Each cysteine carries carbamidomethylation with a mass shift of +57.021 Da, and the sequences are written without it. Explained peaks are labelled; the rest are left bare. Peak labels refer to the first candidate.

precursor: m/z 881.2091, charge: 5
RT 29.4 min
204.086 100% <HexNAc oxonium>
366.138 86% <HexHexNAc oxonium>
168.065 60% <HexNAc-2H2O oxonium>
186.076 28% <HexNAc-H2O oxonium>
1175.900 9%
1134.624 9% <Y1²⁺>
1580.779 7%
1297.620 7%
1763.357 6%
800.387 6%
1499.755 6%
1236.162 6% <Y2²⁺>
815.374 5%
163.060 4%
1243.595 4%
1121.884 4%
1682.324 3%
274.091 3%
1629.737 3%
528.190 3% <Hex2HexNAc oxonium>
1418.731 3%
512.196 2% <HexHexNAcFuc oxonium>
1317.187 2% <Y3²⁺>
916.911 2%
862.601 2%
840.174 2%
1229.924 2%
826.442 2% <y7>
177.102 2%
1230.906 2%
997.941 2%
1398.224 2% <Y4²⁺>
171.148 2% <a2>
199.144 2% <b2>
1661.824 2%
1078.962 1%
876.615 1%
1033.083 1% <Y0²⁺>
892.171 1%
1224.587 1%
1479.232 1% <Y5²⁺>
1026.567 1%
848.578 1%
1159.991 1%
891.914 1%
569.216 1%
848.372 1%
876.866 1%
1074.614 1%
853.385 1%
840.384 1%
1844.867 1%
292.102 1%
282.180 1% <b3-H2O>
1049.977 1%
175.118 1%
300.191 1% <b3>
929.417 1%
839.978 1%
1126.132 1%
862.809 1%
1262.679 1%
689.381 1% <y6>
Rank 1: VVTVAALGTNISIHKDEIGK, glycosylated (about 2337 Da of glycan, composition uncertain)
ID confidence: fairly high, 90%
Neutral mass: 4401.009 Da

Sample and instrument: Proteolysis: trypsin. Fragmentation used: HCD.